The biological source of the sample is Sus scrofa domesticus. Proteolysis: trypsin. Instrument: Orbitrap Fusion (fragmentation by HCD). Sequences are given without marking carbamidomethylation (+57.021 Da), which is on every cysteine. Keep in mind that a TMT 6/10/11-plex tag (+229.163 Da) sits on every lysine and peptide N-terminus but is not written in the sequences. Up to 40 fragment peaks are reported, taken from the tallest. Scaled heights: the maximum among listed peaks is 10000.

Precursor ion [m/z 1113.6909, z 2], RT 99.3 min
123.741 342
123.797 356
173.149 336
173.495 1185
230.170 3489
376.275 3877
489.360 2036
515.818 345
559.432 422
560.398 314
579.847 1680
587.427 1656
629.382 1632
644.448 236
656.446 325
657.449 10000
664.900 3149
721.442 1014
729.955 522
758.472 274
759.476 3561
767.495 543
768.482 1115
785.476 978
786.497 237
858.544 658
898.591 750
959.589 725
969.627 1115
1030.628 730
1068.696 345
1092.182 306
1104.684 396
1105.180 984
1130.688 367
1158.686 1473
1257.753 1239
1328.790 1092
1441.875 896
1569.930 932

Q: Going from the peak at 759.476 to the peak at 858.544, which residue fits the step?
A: With a residue mass of 99.068, valine (V) matches the gap of 99.068.

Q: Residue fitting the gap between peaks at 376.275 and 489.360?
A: gap=113.085; residue=leucine or isoleucine (L/I); residue mass=113.084

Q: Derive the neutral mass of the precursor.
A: Taking the proton mass 1.00728 off the m/z and then multiplying by 2 gives 2225.367 Da.

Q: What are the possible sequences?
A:
* KGDVTAQVALQPALK (prob. 0.99)

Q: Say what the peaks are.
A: y1 (376.275), y2 (489.360), y3 (560.398), y4 (657.449), y6 (898.591), y7 (969.627), y8 (1068.696), b1 (587.427), b2 (644.448), b3 (759.476), b4 (858.544), b5 (959.589), b6 (1030.628), b7 (1158.686), b7++ (579.847), b8 (1257.753), b8++ (629.382), b9 (1328.790), b9++ (664.900), b10 (1441.875), b10++ (721.442), b11 (1569.930), b11++ (785.476), y5-NH3 (768.482), a1 (559.432), a7 (1130.688), precursor-H2O++ (1104.684), precursor-NH3++ (1105.180), cleaved tag (230.170)

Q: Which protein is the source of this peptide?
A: Superoxide dismutase [Mn], mitochondrial (SOD2, P28768), residues 35 to 49; the same sequence is also encoded elsewhere (other genes: 10).